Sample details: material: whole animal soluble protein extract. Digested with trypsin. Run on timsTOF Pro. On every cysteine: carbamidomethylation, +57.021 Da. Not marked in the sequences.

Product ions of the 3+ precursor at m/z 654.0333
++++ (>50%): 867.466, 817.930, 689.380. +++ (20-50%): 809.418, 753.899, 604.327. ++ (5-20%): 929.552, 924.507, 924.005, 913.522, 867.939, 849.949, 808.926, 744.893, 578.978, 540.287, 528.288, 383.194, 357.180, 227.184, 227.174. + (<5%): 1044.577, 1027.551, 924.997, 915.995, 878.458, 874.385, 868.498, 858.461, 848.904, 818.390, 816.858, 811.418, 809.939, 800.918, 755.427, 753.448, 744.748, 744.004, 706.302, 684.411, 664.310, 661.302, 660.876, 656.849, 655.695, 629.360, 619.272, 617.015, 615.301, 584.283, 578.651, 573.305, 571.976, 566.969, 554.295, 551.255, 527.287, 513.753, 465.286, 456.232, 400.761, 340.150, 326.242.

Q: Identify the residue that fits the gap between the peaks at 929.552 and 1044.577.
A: Here the gap is 115.025, a match for aspartate (D) with its residue mass of 115.027.

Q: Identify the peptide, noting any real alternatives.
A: LIVQEGIYDQ[Deamidated]VLSGLRR [98%]

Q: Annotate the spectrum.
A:
m/z 400.761: y7^2
m/z 929.552: y8
m/z 465.286: y8^2
m/z 1044.577: y9
m/z 604.327: y10^2
m/z 660.876: y11^2
m/z 689.380: y12^2
m/z 753.899: y13^2
m/z 817.930: y14^2
m/z 867.466: y15^2
m/z 924.005: y16^2
m/z 227.174: b2
m/z 326.242: b3
m/z 753.448: b7
m/z 684.411: y6-NH3
m/z 1027.551: y9-NH3
m/z 744.893: y13-H2O^2
m/z 808.926: y14-H2O^2
m/z 809.418: y14-NH3^2
m/z 858.461: y15-H2O^2
m/z 357.180: VQE internal

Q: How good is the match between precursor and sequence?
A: Error -0.4 ppm vs. calculated m/z 654.0336.